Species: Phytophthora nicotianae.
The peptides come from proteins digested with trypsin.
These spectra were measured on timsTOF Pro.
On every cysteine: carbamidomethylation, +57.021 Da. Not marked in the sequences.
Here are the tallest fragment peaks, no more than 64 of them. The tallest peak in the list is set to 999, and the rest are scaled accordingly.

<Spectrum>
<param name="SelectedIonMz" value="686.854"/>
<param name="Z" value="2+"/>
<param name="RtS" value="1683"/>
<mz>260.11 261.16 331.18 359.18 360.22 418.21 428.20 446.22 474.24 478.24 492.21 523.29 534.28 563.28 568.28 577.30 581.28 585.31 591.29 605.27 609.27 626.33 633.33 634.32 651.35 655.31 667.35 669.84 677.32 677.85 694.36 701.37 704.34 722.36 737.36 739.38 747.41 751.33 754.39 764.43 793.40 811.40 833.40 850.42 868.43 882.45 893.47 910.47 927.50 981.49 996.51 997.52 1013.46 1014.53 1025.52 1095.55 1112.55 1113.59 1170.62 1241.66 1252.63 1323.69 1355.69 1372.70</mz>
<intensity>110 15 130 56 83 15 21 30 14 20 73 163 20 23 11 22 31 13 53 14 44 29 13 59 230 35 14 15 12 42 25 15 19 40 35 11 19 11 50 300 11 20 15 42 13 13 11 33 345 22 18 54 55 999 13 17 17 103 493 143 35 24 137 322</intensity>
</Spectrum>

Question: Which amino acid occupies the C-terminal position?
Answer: Lysine (K)

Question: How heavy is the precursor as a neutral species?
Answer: 1371.693 Da; that is (m/z − 1.00728) times 2.

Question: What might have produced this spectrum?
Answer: MAGVSYLQYVNK
Estimated confidence: very high, 99%
Runners-up: nothing close

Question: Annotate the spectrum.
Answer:
260.11,b3
261.16,y2
331.18,a4
359.18,b4
360.22,y3
428.20,b5-18
523.29,y4
568.28,internal-YLQY
577.30,y10-17^2
581.28,a6
609.27,b6
634.32,y5-17
651.35,y5
677.85,precursor-18^2
694.36,a7
704.34,b7-18
722.36,b7
747.41,y6-17
764.43,y6
833.40,b8-17
850.42,b8
910.47,y7-17
927.50,y7
996.51,y8-18
997.52,y8-17
1014.53,y8
1112.55,b10
1113.59,y9
1170.62,y10
1241.66,y11
1372.70,precursor

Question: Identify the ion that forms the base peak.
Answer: The identity of the m/z 1014.53 peak is y8: the last 8 residues (SYLQYVNK), charge 1+.

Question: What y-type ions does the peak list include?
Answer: y2, y3, y4, y5, y6, y7, y8, y9, y10 and y11.

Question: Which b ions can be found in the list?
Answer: b3, b4, b6, b7, b8 and b10.